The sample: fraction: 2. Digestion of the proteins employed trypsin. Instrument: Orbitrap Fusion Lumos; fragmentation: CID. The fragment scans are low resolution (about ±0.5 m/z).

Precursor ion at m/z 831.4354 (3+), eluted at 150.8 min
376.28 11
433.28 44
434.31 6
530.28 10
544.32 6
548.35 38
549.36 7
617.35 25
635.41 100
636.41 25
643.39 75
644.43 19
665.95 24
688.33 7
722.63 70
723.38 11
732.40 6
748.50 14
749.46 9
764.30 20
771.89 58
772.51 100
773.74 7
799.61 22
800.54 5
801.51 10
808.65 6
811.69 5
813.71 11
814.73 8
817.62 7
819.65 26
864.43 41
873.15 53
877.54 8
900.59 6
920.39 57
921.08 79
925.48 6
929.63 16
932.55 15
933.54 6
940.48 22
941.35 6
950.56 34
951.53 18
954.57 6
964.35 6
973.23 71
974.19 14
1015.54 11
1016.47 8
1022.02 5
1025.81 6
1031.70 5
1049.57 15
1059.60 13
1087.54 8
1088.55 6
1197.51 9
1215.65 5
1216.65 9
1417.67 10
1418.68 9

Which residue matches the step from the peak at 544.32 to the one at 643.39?
A difference of 99.07 is observed; it matches valine (V), residue mass 99.07.

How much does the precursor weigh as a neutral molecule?
2491.284 Da; that is (m/z − 1.00728) times 3.

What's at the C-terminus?
Lysine [K].

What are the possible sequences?
[+229.1629]-QADVPAEFQDLVDSLSDGK[+229.1629]
How sure: 99%
Runners-up: none in contention

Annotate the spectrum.
376.28 = y1 | 433.28 = y2 | 434.31 = y2 M+1 | 530.28 = y3-H2O | 544.32 = b3 | 548.35 = y3 | 549.36 = y3 M+1 | 617.35 = y4-H2O | 635.41 = y4 | 636.41 = y4 M+1 | 643.39 = b4 | 644.43 = b4 M+1 | 665.95 = b10^2+ | 722.63 = b11^2+ | 748.50 = y5 | 771.89 = b12^2+ | 817.62 = y6-H2O | 873.15 = b14^2+ | 925.48 = y15^2+ | 929.63 = b15^2+ | 932.55 = y7-H2O | 940.48 = b7 | 941.35 = b7 M+1 | 950.56 = y7 | 951.53 = y7 M+1 | 973.23 = b16^2+ | 1031.70 = y8-H2O | 1049.57 = y8 | 1087.54 = b8 | 1088.55 = b8 M+1 | 1215.65 = b9

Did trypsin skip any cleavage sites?
None were missed.

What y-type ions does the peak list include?
y1, y2, y3, y4, y5, y7, y8 and y15.

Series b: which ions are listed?
b3, b4, b7, b8, b9, b10, b11, b12, b14, b15 and b16.